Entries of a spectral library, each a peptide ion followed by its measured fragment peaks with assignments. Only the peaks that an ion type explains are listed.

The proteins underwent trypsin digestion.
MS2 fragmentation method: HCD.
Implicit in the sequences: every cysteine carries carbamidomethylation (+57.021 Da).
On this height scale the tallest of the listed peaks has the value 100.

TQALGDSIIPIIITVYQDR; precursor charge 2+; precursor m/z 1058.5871
175.119[6%] (y1);
185.128[2%] (int(AL));
211.144[2%] (int(IP));
212.102[2%] (b2-18);
230.113[21%] (b2);
286.140[2%] (int(LGD));
301.151[29%] (b3);
324.229[3%] (int(IIP));
357.177[3%] (int(ALGD));
373.172[2%] (int(LGDS));
386.240[2%] (a4);
414.234[7%] (b4);
437.313[2%] (int(IIPI));
568.276[2%] (b6-18);
569.263[1%] (b6-17);
581.266[6%] (y4);
586.284[3%] (b6);
655.299[4%] (b7-18);
673.314[5%] (b7);
680.339[2%] (y5);
758.406[2%] (a8);
768.388[7%] (b8-18);
781.383[10%] (y6);
786.397[7%] (b8);
881.471[3%] (b9-18);
894.469[8%] (y7);
899.489[3%] (b9);
1007.550[6%] (y8);
1120.628[3%] (y9);
1200.666[2%] (y10-17);
1217.689[100%] (y10);
1330.773[33%] (y11);
1443.854[8%] (y12);
1530.884[11%] (y13);
1531.894[12%] (y13 isotope);
1645.921[5%] (y14);
1702.938[18%] (y15);
1703.939[21%] (y15 isotope);
1816.035[4%] (y16);
1887.039[3%] (y17)
How sure: almost certain, 99%

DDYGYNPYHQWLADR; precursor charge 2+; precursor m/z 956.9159
159.091[5%] (W immonium);
175.119[36%] (y1);
221.093[7%] (int(YG));
278.113[11%] (int(YN));
394.123[16%] (b3);
451.145[39%] (b4);
463.237[11%] (y7^2+);
474.261[9%] (y4);
593.297[9%] (y9^2+);
614.202[9%] (b5);
660.347[31%] (y5);
788.411[14%] (y6);
925.458[69%] (y7);
1088.533[14%] (y8);
1185.582[100%] (y9);
1299.613[14%] (y10);
1300.620[18%] (y10 isotope)
How sure: almost certain, 99%

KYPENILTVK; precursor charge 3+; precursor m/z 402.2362
147.113[100%] (y1);
246.181[34%] (y2);
292.165[15%] (b2);
329.220[7%] (y3-18);
341.145[43%] (int(PEN));
347.229[67%] (y3);
389.220[11%] (b3);
442.303[19%] (y4-18);
454.229[14%] (int(PENI));
460.313[73%] (y4);
518.264[20%] (b4);
573.395[12%] (y5);
614.294[7%] (b5-18);
615.277[37%] (b5-17);
632.301[26%] (b5);
728.366[10%] (b6-17);
745.388[9%] (b6)
How sure: almost certain, 99%

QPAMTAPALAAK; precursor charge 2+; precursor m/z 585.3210
147.113[100%] (y1);
201.124[8%] (y2-17);
208.109[21%] (b2-18);
209.092[9%] (b2-17);
218.150[22%] (y2);
226.119[6%] (b2);
280.129[8%] (b3-17);
289.188[13%] (y3);
353.220[10%] (int(APAL));
512.223[9%] (b5-17);
570.360[47%] (y6);
576.314[44%] (precursor-18^2+);
641.404[14%] (y7);
742.450[47%] (y8);
750.361[35%] (b8-18);
863.444[25%] (b9-18);
944.534[13%] (y10)
How sure: almost certain, 99%

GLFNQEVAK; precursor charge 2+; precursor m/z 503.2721
143.118[100%] (a2);
147.113[22%] (y1);
171.113[26%] (b2);
201.123[5%] (y2-17);
218.150[29%] (y2);
229.118[11%] (int(EV));
243.109[15%] (int(NQ));
258.109[5%] (int(QE));
262.118[17%] (int(FN));
317.218[18%] (y3);
357.176[5%] (int(QEV));
372.150[26%] (int(NQE));
409.705[3%] (y7-17^2+);
418.220[6%] (y7^2+);
446.261[15%] (y4);
471.219[10%] (int(NQEV));
519.220[13%] (int(FNQE));
556.313[6%] (y5-18);
574.320[24%] (y5);
671.330[20%] (y6-17);
688.361[77%] (y6);
835.429[65%] (y7)
How sure: almost certain, 99%

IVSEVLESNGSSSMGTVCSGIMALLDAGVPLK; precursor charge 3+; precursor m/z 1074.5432
147.113[17%] (y1);
183.149[8%] (int(PL-28));
185.165[9%] (a2);
211.145[9%] (int(PL));
213.160[9%] (b2);
217.082[6%] (int(SE));
243.134[2%] (int(LE));
260.196[9%] (y2);
287.081[3%] (int(CSG-18));
300.192[4%] (b3);
305.091[9%] (int(CSG));
339.239[2%] (y3-18);
342.203[6%] (int(EVL));
357.249[100%] (y3);
411.226[11%] (b4-18);
415.220[7%] (int(VSEV));
418.176[3%] (int(GTVC));
429.235[18%] (b4);
456.316[11%] (y4);
500.308[6%] (a5);
510.296[5%] (b5-18);
513.342[9%] (y5);
528.301[20%] (b5);
584.377[18%] (y6);
641.388[12%] (b6);
699.404[20%] (y7);
752.424[3%] (b7-18);
770.432[13%] (b7);
812.485[22%] (y8);
925.574[17%] (y9);
954.488[3%] (b9-17);
971.515[3%] (b9);
996.607[22%] (y10);
1028.527[7%] (b10);
1127.651[30%] (y11);
1297.762[12%] (y13);
1544.816[15%] (y15)
How sure: almost certain, 99%